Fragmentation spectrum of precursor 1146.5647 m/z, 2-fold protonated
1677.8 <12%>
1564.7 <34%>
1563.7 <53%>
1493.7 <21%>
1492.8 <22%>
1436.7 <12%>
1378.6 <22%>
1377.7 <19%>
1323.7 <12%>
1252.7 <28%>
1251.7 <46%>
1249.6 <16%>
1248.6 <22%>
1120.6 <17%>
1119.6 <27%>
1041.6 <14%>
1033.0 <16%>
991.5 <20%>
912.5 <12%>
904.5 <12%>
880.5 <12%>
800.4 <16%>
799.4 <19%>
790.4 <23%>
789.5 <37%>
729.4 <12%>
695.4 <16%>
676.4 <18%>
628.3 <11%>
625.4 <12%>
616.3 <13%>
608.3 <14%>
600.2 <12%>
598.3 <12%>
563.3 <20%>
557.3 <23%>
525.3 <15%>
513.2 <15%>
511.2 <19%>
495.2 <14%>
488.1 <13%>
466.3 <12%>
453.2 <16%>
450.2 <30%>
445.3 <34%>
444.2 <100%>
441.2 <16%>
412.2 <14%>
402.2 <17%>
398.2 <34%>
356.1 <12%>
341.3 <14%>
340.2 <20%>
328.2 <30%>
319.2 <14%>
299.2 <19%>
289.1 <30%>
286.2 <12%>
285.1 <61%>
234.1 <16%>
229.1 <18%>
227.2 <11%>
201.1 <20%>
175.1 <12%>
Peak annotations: 175.1 is y1+ +R, 319.2 is y3+ +GS, 450.2 is y4+ +M, 563.3 is y5+ +I, 676.4 is y6+ +I, 789.5 is y7+ +L, 904.5 is y8+ +D, 991.5 is y9+ +S, 1119.6 is y10+ +K, 1248.6 is y11+ +E, 1377.7 is y12+ +E, 1492.8 is y13+ +D, 1563.7 is y14+ +A, 1033.0 is y18++, 229.1 is b2+ +DI, 328.2 is b3+ +V, 488.1 is b4+ +C(cam), 616.3 is b5+ +Q, 729.4 is b6+ +I, 800.4 is b7+ +A, 598.3 is b5-H2O+, 201.1 is a2+, 790.4 is y7+ M+1, 1120.6 is y10+ M+1, 1249.6 is y11+ M+1, 1493.7 is y13+ M+1, 1564.7 is y14+ M+1
Suggested sequence: DIVC(cam)QIADEEKSDLIIMGSR
Match confidence: near certain, 99%
Molecular formula: C95H162N26O35S2 | Precursor error: +0.5 ppm | Matched intensity: 42% | Bonds covered: 17 of 19 | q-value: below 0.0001 | Neutral mass: 2291.115 Da | Order taken from the database: D1-I2, G18-S19

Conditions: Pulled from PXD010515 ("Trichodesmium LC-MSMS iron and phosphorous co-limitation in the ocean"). Sample species: Trichodesmium erythraeum IMS101. Sample details: strain: IMS101. The proteins had been digested by trypsin. Instrument | Orbitrap Fusion. The fragment scans are low resolution (about ±0.5 m/z).